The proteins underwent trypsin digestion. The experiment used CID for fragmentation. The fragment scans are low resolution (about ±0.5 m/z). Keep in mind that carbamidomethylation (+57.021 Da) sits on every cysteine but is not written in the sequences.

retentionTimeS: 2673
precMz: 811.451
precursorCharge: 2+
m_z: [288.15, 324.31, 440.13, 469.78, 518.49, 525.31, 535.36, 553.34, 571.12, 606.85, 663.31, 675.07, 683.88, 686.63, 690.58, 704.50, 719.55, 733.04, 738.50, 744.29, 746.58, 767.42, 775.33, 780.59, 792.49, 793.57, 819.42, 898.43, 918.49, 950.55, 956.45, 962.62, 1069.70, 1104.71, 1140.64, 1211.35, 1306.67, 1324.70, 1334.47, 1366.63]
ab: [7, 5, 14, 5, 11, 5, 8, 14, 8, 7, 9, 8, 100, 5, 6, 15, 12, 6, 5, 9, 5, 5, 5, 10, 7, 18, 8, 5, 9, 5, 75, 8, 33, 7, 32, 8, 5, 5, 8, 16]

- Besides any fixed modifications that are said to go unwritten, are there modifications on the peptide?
  No, none to report.

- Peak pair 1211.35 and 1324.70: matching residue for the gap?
  The match is leucine or isoleucine (L/I): gap 113.35, residue mass 113.08.

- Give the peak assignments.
  288.15 y2 | 518.49 y4 | 704.50 y6 | 819.42 y7 | 956.45 y8 | 1069.70 y9 | 1140.64 y10 | 571.12 y10 2+ | 1211.35 y11 | 1324.70 y12 | 663.31 y12 2+ | 719.55 y13 2+ | 553.34 b6 | 918.49 b9 | 1104.71 b11 | 469.78 y8-H2O 2+ | 525.31 a6

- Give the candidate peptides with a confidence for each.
  ALILAALHDGETELR
Match probability: 99%

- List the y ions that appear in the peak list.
  y2, y4, y6, y7, y8, y9, y10, y11, y12 and y13.

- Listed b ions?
  b6, b9 and b11.

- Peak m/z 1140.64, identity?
  The peak at m/z 1140.64 comes from y10, that is, the last 10 residues (ALHDGETELR), charge 1+.